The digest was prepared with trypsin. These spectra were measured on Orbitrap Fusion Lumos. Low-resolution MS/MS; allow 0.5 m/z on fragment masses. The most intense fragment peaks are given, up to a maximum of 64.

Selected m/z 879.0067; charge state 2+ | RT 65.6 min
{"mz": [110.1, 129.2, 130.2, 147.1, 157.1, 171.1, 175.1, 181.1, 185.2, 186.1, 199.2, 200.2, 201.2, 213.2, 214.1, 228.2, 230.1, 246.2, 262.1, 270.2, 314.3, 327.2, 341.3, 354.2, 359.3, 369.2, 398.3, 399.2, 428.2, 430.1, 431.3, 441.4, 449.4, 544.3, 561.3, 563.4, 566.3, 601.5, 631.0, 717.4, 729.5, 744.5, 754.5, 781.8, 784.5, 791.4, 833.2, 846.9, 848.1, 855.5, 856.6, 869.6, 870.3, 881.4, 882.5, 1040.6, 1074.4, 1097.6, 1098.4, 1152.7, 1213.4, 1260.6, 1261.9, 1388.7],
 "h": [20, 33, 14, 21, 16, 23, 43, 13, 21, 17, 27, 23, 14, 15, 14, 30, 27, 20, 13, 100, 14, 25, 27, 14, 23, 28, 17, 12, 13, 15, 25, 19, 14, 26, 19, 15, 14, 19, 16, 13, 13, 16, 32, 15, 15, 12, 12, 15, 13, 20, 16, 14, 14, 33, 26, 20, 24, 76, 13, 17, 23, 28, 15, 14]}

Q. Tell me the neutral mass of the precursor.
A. 1755.999 Da; that is (m/z − 1.00728) times 2.

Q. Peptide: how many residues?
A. The peptide is 16 residues long.

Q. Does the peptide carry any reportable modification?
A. Yes, it has carbamidomethylation on K13.

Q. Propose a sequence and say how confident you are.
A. GVIVQYGGQTPLK(cam)LAR, probability 90%

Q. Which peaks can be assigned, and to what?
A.
270.2 → b3
1097.6 → y10
175.1 → y1
129.2 → a2
754.5 → y6
228.2 → y2-H2O
369.2 → b4
1260.6 → y11
341.3 → a4 or y3-H2O
544.3 → y4
359.3 → y3
246.2 → y2
855.5 → y7
1040.6 → y9
157.1 → b2 or y1-H2O
744.5 → y13²⁺
631.0 → y11²⁺
1388.7 → y12
1098.4 → y10 iso1
717.4 → b7

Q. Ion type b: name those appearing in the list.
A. b3, b4 and b7.

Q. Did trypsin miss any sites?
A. Count: 0.

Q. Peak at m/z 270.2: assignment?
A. What appears at m/z 270.2 is b3, namely the first 3 residues (GVI), charge 1+.

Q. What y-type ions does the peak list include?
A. y1, y2, y3, y4, y6, y7, y9, y10, y11, y12 and y13.